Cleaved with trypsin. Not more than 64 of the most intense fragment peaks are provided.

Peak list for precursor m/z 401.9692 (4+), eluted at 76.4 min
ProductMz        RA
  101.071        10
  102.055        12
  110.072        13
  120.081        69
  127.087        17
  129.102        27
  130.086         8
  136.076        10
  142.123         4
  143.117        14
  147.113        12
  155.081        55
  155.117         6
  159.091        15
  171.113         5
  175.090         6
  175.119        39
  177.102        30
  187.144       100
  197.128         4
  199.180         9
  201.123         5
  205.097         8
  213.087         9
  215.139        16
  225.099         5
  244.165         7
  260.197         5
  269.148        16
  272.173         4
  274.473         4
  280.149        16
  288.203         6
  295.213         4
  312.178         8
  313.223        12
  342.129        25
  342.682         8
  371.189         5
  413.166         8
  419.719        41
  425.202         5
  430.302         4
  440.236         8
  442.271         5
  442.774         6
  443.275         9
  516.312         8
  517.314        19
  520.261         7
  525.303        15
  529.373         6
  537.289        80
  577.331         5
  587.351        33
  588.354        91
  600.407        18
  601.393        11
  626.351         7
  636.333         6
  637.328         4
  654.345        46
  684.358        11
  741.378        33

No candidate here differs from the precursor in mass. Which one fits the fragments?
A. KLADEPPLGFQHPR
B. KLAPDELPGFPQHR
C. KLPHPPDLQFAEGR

Answer: B
Looking at matched b and y ions, we get 10 for A, 14 for B and 1 for C.

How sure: firm, 99%
Assigned peaks:
m/z 101.071: Imm-Q
m/z 102.055: Imm-E
m/z 110.072: Imm-H
m/z 120.081: Imm-F
m/z 127.087: int PG-CO
m/z 155.081: int PG
m/z 175.119: y1
m/z 177.102: int GF-CO
m/z 197.128: b4-NH3++
m/z 205.097: int GF
m/z 213.087: int PD
m/z 269.148: y4++
m/z 280.149: y7+++
m/z 295.213: b3-H2O
m/z 312.178: y2
m/z 313.223: b3
m/z 342.129: int PDE
m/z 342.682: y5++
m/z 371.189: y6++
m/z 413.166: int APDE
m/z 419.719: y7++
m/z 440.236: y3
m/z 520.261: y4-NH3
m/z 525.303: b5
m/z 537.289: y4
m/z 626.351: a6
m/z 636.333: b6-H2O
m/z 654.345: b6
m/z 684.358: y5
m/z 741.378: y6